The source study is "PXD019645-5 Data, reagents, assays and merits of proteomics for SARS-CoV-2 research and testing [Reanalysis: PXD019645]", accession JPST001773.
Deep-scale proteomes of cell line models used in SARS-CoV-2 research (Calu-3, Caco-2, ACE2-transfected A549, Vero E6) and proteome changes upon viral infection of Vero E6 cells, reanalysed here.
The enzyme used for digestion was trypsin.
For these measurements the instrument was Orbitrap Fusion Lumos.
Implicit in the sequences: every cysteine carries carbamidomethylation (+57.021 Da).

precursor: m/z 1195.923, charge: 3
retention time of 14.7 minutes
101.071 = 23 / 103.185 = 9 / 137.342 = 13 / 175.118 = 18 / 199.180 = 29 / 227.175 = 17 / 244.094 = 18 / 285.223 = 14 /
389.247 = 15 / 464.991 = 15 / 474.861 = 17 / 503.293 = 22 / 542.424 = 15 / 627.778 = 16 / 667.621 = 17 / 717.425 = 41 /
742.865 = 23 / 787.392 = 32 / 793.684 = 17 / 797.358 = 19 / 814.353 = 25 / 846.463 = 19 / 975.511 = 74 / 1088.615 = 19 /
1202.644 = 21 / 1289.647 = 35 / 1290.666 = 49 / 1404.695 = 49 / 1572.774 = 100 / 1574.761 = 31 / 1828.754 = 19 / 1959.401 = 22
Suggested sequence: LLQDSLGGNSHTLM[+15.9949]IACVSPADSNLEETLNTLR
Posterior probability: 90%
Modified residues: oxidation on M14; Elemental formula: C149H249N43O55S2; Bond coverage: 12 of 32; Neutral mass: 3584.747 Da
Annotated peaks:
y1: 175.118
y3: 389.247
y4: 503.293
y6: 717.425
y7: 846.463
y8: 975.511
y9: 1088.615
y10: 1202.644
y11: 1289.647
y12: 1404.695
y14: 1572.774
b2: 227.175
a2: 199.180
internal-QD: 244.094
immonium Q: 101.071